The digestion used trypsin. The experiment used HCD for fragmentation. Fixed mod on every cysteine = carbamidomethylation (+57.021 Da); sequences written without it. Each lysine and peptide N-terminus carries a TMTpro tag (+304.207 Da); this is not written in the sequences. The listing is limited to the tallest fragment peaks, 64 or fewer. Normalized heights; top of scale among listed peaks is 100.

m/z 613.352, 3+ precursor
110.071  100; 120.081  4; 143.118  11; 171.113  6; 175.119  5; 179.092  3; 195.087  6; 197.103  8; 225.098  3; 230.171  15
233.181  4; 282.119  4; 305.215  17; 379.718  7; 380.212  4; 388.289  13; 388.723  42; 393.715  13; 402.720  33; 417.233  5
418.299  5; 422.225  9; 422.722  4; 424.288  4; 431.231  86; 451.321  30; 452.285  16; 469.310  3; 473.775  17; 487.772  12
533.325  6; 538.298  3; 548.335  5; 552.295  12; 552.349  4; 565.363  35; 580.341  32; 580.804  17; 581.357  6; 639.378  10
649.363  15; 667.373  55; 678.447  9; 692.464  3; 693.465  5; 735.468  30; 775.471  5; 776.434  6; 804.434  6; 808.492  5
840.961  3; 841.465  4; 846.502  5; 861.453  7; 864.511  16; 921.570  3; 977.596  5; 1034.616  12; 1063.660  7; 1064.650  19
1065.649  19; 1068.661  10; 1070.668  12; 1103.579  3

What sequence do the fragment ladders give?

Neutral mass 1837.034 Da (precursor m/z 613.352, 3+).

y series, reading in from the C-terminus, initial value water plus a proton (19.018):
y1 451.321: +432.303 = K(+304.21)
y2 565.363: +114.042 = N
y3 678.447: +113.084 = L/I
y4 735.468: +57.021 = G
y5 864.511: +129.043 = E
y6 977.596: +113.085 = L/I
y7 1034.616: +57.020 = G
Intact peptide (MH+) less the final y ion: 803.43 = an unresolved gap

Stepping through the b ions from the N-terminus, beginning from a proton (1.007):
b1 452.285: +451.278 = F with the terminal +304.21
b2 580.341: +128.056 = Q
b3 667.373: +87.032 = S
b4 804.434: +137.061 = H
b5 861.453: +57.019 = G
b7 1103.579: +242.126 = a gap (could be E + L/I, in either order)

matched_peptide = FQSHGLEGLNK; calculated_mass = 1837.034 Da. The steps do not tell L from I, so the letters chosen there are not shown by the ladders.

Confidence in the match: secure, 99%
Identified fragments:
110.071	H immonium
120.081	F immonium
143.118	internal-GL-CO
171.113	internal-GL
195.087	internal-HG
197.103	internal-SH-CO
225.098	internal-SH
282.119	internal-SHG
305.215	tag ion
393.715	b4-H2O²⁺
402.720	b4²⁺
422.225	b5-H2O²⁺
422.722	b5-NH3²⁺
424.288	a1
431.231	b5²⁺
451.321	y1
452.285	b1
487.772	b6²⁺
548.335	y2-NH3
552.295	b7²⁺
552.349	a2
565.363	y2
580.341	b2
580.804	b8²⁺
639.378	a3
649.363	b3-H2O
667.373	b3
678.447	y3
735.468	y4
776.434	a4
804.434	b4
846.502	y5-H2O
861.453	b5
864.511	y5
977.596	y6
1034.616	y7
1103.579	b7